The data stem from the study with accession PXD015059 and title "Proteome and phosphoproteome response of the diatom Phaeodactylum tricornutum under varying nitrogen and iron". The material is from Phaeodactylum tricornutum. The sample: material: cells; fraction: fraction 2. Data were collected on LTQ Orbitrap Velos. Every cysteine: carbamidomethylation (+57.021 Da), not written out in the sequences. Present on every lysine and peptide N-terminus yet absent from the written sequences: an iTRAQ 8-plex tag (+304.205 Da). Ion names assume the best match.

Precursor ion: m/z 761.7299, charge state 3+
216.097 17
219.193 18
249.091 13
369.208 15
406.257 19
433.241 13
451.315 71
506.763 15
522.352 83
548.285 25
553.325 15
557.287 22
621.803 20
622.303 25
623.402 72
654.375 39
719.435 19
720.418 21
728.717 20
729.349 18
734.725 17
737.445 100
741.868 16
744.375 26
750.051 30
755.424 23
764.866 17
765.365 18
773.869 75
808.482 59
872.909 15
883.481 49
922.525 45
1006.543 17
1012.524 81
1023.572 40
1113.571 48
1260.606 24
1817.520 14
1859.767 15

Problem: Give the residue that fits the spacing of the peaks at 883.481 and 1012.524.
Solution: The gap equals 129.043 and corresponds to glutamate (E), which has a residue mass of 129.043.

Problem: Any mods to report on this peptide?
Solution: Yes, record oxidation on M8.

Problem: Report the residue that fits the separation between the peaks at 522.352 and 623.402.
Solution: The difference is 101.050, which corresponds to threonine (T), residue mass 101.048.

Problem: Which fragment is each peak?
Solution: y1 at 451.315, y2 at 522.352, y3 at 623.402, y4 at 737.445, y5 at 808.482, y6 at 922.525, y7 at 1023.572, b1 at 406.257, b2 at 553.325, b3 at 654.375, b4 at 755.424, b5 at 883.481, b6 at 1012.524, b7 at 1113.571, b8 at 1260.606, y4-H2O at 719.435, y4-NH3 at 720.418, y7-NH3 at 1006.543, int TN at 216.097, int TM(+15.99) at 249.091

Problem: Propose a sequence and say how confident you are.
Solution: TFTTQETM(+15.99)TNANTAK, probability 0.99

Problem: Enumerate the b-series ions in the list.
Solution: b1, b2, b3, b4, b5, b6, b7 and b8.

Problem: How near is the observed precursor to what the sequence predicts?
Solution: theoretical_mz=761.7297; error=+0.2 ppm.

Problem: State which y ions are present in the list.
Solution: y1, y2, y3, y4, y5, y6 and y7.

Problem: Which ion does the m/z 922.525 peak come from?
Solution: The annotation at m/z 922.525 is y6, which stands for the last 6 residues (NANTAK), charge 1+.